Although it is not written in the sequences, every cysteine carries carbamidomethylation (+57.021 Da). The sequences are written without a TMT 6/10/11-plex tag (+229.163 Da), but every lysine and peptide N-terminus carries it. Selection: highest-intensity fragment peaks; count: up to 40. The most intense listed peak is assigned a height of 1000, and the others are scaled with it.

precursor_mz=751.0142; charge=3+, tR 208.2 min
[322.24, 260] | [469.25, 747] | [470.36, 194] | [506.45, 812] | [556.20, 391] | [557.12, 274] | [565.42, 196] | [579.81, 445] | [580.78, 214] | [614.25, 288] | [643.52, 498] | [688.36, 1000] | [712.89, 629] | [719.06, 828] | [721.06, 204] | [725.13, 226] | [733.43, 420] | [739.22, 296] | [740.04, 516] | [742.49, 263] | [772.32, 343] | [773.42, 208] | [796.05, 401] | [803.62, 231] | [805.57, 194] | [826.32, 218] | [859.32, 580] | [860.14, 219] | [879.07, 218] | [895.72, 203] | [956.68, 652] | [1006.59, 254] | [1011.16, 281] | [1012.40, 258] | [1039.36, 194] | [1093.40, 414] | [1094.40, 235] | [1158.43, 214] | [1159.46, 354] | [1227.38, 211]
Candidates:
1. SQS[+79.9663]LTNAFSFSESSFFR [low, 60%]
2. S[+79.9663]QSLTNAFSFSESSFFR [very low, 25%]
3. SQSLT[+79.9663]NAFSFSESSFFR [very low, 10%]
Too few site-determining ions to place the modification firmly.
Protein: Synapsin-2 (Syn2, Q64332) | Location: 544-560 | Precursor neutral mass: 2250.021 Da
Fragment ions, taking the likeliest candidate: 322.24: y2, 469.25: y3, 556.20: y4, 643.52: y5, 772.32: y6, 859.32: y7, 1006.59: y8, 1093.40: y9, 725.13: b4, 826.32: b5, 1158.43: b8, 579.81: b8++, 740.04: b11++, 1039.36: b16++, 614.25: b9-H2O++, 796.05: b12-H2O++, 956.68: b15-H2O++, 470.36: y3 iso1, 773.42: y6 iso1, 860.14: y7 iso1, 1094.40: y9 iso1

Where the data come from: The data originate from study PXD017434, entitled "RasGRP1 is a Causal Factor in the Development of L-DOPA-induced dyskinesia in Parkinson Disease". Sample species: Mus musculus. The study asks how striatal RasGRP1 contributes to L-DOPA-induced dyskinesia in a 6-hydroxydopamine lesioned mouse model of Parkinson disease. Striatum from wild type and RasGRP1 knockout mice treated with L-DOPA was analysed by TMT-labelled phosphoproteomics, with both genotypes multiplexed in each plex. Sample details: material: striatum; treatment: L-DOPA; extract: phosphopeptide enrichment (Fe-NTA). Digestion of the proteins employed trypsin. The peptide ions were fragmented by CID; the mass spectrometer was Orbitrap Fusion. Fragment m/z values are accurate only to about 0.5.